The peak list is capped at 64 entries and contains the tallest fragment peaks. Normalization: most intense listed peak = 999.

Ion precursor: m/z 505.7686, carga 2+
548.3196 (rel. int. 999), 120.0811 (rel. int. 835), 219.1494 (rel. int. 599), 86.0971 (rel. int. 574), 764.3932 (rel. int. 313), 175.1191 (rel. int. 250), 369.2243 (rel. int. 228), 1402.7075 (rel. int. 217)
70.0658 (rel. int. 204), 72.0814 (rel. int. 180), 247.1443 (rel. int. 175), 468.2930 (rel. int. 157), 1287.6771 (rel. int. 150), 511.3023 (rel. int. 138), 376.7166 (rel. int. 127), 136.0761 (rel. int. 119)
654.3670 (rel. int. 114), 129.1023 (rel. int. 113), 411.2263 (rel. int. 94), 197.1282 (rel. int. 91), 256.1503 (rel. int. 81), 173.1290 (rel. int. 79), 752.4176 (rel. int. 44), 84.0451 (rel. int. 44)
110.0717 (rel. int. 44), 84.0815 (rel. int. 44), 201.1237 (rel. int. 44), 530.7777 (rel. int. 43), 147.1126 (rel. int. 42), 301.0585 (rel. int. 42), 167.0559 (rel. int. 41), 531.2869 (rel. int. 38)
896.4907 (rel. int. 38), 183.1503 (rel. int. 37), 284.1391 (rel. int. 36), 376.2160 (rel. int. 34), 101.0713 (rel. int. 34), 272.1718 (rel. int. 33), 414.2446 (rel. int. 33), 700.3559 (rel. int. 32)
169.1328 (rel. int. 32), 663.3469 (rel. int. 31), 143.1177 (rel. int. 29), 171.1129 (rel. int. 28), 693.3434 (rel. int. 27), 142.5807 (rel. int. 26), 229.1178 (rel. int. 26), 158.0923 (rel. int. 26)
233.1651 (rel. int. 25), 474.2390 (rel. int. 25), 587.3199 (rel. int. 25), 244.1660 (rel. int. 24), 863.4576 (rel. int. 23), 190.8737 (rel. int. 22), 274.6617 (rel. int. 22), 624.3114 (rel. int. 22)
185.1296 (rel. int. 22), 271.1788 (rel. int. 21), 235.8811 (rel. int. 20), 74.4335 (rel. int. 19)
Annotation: {"175.12": "y1 +R", "548.32": "y4 +PYI", "274.66": "y4++", "663.35": "y5 +D", "764.39": "y6 +T", "863.46": "y7 +V", "247.14": "b2 +FV", "158.09": "y1-NH3", "271.18": "y2-NH3", "219.15": "a2", "173.13": "int VT-CO", "201.12": "int VT", "70.07": "Imm-P", "72.08": "Imm-V", "86.10": "Imm-L/I", "120.08": "Imm-F", "136.08": "Imm-Y"}
Putative peptide: FVTDPYIR (confidence 99%)
Elemental formula: C48H71N11O13; Calculated mass: 1009.5233 Da; Precursor mass error: -0.6 ppm; Explained intensity: 64%; Protein: Branched-chain amino acid aminotransferase (SMACR_01473, A0A8S8ZVB6); Position in protein: 44-51; Species: Sordaria macrospora

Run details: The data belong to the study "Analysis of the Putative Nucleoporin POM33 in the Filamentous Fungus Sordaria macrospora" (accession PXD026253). The sample comes from Sordaria macrospora. Sample details: material: mycelium; medium: biomalt maize medium (BMM), liquid; time: 3 days growth; extract: anti-TagRFP-T pulldown, in-gel tryptic digest. The sample was digested using trypsin. Recorded on Q Exactive HF. Fragments with a clear isotope pattern were recalculated as singly charged ions.